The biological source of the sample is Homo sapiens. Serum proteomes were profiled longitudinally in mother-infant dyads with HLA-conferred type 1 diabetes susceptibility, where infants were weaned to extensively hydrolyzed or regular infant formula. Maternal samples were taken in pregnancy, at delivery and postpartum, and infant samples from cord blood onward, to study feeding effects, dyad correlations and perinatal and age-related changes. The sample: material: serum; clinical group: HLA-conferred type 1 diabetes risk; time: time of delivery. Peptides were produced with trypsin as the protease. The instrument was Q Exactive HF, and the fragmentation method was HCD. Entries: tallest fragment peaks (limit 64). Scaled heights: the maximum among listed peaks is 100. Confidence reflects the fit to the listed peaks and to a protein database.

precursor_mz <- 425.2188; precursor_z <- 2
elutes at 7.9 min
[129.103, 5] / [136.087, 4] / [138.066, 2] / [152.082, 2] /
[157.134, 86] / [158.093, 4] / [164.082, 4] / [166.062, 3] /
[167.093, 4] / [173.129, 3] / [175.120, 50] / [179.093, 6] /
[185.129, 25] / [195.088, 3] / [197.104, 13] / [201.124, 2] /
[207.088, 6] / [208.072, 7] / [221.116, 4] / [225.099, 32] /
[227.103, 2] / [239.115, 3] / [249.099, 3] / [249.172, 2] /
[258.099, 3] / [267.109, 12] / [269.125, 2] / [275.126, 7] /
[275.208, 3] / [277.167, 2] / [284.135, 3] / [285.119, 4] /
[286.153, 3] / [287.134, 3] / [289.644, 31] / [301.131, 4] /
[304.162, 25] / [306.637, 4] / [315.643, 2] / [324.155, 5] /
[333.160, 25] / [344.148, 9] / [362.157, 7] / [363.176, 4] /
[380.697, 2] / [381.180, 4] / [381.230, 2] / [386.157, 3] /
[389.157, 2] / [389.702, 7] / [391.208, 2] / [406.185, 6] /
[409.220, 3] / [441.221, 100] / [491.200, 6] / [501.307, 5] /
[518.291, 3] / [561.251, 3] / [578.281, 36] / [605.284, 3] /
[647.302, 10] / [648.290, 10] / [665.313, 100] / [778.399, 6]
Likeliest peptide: ALSHHER (99%)
Elemental formula: C35H56N14O11
Monoisotopic mass: 848.4253 Da
Mass error: -2.6 ppm
Matched intensity: 85%
Backbone bonds with an ion: 6 of 6
Protein's organism: Homo sapiens
Cleavage: one end was not made by the enzyme
Assignments: {"a2": 157.134, "y1-NH3": 158.093, "internal LS-CO": 173.129, "y1": 175.120, "b2": 185.129, "internal SH-CO": 197.104, "internal LS": 201.124, "internal SH-H2O": 207.088, "internal SH": 225.099, "internal HE-CO": 239.115, "internal HE-H2O": 249.099, "internal HE": 267.109, "internal HH": 275.126, "y2-H2O": 286.153, "y2-NH3": 287.134, "y4^2": 289.644, "y2": 304.162, "y5-H2O^2": 324.155, "y5^2": 333.160, "internal SHH-H2O": 344.148, "internal SHH": 362.157, "y6-H2O^2": 380.697, "y6^2": 389.702, "b4-H2O": 391.208, "b4": 409.220, "y3": 441.221, "internal SHHE": 491.200, "y4-NH3": 561.251, "y4": 578.281, "y5-H2O": 647.302, "y5-NH3": 648.290, "y5": 665.313, "y6": 778.399}